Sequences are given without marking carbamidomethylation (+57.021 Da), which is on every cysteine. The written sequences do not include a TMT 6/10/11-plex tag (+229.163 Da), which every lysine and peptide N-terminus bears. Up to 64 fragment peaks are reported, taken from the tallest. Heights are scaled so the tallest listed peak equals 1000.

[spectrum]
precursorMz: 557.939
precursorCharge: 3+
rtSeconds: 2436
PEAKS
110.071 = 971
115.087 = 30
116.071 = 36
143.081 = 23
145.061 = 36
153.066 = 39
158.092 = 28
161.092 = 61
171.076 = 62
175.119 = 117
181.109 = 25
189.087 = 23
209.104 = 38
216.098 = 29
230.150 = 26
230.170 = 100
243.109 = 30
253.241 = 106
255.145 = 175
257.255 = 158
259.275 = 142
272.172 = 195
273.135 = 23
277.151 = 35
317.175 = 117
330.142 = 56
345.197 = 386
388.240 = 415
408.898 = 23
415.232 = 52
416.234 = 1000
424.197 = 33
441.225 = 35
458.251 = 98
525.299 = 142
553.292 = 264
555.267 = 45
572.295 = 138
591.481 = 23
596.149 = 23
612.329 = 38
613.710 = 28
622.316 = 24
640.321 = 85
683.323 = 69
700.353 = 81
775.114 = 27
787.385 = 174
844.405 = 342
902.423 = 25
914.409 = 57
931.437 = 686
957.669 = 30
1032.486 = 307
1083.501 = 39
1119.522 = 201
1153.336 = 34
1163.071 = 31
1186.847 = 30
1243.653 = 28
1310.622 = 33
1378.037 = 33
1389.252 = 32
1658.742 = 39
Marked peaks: 175.119 [y1], 272.172 [y2], 458.251 [y3], 572.295 [y4], 700.353 [y5], 787.385 [y6], 844.405 [y7], 931.437 [y8], 1032.486 [y9], 1119.522 [y10], 345.197 [b1], 416.234 [b2], 553.292 [b3], 277.151 [b3²⁺], 640.321 [b4], 158.092 [y1-NH3], 255.145 [y2-NH3], 441.225 [y3-NH3], 555.267 [y4-NH3], 683.323 [y5-NH3], 914.409 [y8-NH3], 622.316 [b4-H2O], 388.240 [a2], 525.299 [a3], 612.329 [a4], 145.061 [SG internal], 161.092 [ST-CO internal], 171.076 [ST-H2O internal], 181.109 [AH-CO internal], 189.087 [ST internal], 209.104 [AH internal], 216.098 [SQ internal], 243.109 [QN internal], 330.142 [SQN internal], 110.071 [immonium H], 230.170 [whole tag]
Sequences that fit:
1. DAHSTSGSQNWPR (high, 99%)
Formula: C67[13C]4H107N22[15N]O24 | Calculated monoisotopic mass: 1670.7964 Da | Explained intensity: 84% | Backbone bonds with an ion: 12 of 12 | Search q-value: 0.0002 | Protein match: Apextrin-like protein (apelB, G0YL86) | Location: 77-89 | Stretches of unproven order: none

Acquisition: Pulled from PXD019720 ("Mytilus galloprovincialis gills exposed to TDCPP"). Origin (species): Mytilus galloprovincialis. Digestion protease: trypsin. Note that the instrument was LTQ Orbitrap Elite.